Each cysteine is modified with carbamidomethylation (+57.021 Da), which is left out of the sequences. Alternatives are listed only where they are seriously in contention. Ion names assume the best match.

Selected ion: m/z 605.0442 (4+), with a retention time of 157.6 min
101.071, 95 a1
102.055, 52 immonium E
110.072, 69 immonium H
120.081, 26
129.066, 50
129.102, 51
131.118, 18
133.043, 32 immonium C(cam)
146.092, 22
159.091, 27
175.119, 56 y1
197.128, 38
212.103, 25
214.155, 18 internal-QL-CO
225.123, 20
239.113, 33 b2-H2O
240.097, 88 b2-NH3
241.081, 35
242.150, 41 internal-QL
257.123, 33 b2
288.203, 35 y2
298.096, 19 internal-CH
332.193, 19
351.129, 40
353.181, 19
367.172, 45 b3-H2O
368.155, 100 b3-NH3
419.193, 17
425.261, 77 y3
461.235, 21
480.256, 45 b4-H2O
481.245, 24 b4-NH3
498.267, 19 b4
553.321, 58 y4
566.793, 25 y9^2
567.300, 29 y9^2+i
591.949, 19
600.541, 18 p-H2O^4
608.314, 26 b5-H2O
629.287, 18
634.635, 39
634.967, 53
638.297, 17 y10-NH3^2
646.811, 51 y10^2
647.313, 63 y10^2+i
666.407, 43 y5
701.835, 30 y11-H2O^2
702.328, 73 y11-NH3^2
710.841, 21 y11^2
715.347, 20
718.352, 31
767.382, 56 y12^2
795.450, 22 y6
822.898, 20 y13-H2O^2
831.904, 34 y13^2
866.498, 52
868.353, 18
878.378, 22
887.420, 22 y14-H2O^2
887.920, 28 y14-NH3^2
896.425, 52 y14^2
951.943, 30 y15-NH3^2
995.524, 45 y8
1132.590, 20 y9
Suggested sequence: QQQLQEELQCHEAELQHLR (confident, 99%)
PTMs: only the fixed ones
Calculated mass: 2416.1554 Da
Intensity explained: 70%
Order taken from the database: Q3-L4, E12-A13

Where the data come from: The biological material was derived from Homo sapiens. Recorded for this sample: material: ejaculated spermatozoa. Cleavage enzyme: trypsin. Fragmentation type: HCD.